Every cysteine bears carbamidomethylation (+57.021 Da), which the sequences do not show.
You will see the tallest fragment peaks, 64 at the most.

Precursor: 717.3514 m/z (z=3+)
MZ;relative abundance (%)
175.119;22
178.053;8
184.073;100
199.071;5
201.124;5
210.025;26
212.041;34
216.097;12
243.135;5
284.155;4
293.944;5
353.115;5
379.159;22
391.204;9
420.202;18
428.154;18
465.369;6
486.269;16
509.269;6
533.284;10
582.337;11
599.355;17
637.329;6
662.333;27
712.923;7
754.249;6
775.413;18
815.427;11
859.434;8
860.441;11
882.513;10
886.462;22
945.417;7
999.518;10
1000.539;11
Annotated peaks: 175.119 y(1) | 486.269 y(4) | 599.355 y(5) | 815.427 y(7) | 886.462 y(8) | 216.097 b(2) | 379.159 b(3) | 199.071 b(2)-NH3
What it could be:
1. TNYIVNAMEDIATDITLN[Ammonia-loss]R	0.40

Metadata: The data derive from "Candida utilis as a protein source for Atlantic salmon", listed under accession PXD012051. Source organism: Salmo salar. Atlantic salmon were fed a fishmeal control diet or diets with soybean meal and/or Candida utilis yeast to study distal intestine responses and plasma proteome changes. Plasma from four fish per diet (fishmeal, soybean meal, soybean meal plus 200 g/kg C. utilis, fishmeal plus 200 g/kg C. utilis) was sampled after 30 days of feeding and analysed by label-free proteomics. Digested with trypsin. Which instrument? Q Exactive.